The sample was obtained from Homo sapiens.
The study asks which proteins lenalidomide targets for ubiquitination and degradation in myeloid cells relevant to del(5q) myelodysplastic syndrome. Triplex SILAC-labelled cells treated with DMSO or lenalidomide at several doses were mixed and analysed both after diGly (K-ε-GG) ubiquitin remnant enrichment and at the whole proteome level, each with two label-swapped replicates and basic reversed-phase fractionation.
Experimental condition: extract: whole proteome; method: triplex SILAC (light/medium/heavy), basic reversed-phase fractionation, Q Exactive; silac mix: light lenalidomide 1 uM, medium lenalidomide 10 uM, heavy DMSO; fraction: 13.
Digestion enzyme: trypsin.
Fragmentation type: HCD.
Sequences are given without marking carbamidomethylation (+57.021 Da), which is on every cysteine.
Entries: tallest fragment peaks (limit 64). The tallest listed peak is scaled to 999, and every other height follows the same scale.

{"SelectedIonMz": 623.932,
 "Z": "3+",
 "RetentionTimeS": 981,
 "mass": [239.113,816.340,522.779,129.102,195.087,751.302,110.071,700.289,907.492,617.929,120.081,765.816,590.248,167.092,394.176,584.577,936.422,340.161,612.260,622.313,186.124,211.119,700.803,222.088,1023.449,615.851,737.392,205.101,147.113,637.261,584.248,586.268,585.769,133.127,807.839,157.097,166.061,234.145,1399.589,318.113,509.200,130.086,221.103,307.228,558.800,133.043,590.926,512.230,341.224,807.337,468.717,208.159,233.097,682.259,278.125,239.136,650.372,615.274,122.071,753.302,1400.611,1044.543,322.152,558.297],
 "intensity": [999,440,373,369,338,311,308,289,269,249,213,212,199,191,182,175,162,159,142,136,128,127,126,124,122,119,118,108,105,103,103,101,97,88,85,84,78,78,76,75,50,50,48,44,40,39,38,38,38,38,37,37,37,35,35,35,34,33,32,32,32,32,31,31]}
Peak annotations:
147.11,y1
234.15,y2
394.18,y3
509.20,y4
637.26,y5
751.30,y6
936.42,y8
468.72,y8++
1023.45,y9
512.23,y9++
585.77,y10++
1399.59,y13
700.29,y13++
765.82,y14++
816.34,y15++
590.25,y16+++
239.11,b2
340.16,b3
129.10,y1-H2O
130.09,y1-NH3
807.34,y15-H2O++
807.84,y15-NH3++
221.10,b2-H2O
322.15,b3-H2O
682.26,b7-H2O
211.12,a2
617.93,precursor-H2O+++
186.12,int. GK
205.10,int. TM-CO
233.10,int. TM
110.07,imm(H)
120.08,imm(F)
133.04,imm(C(cam))
586.27,y10++ isotope
Sequence: THTMGGDFSGKNQDCSK
Estimated probability: 99%
Modifications: only the fixed ones; Calculated mass: 1868.7781 Da; Bonds covered: 13 of 16; From protein: Kinesin-like protein KIF2A (KIF2A, O00139); Residues: 320-336; Protein's organism: Homo sapiens; Observed mass: 1868.774 Da; Residues the ladder does not order: G5-D7, G10-K11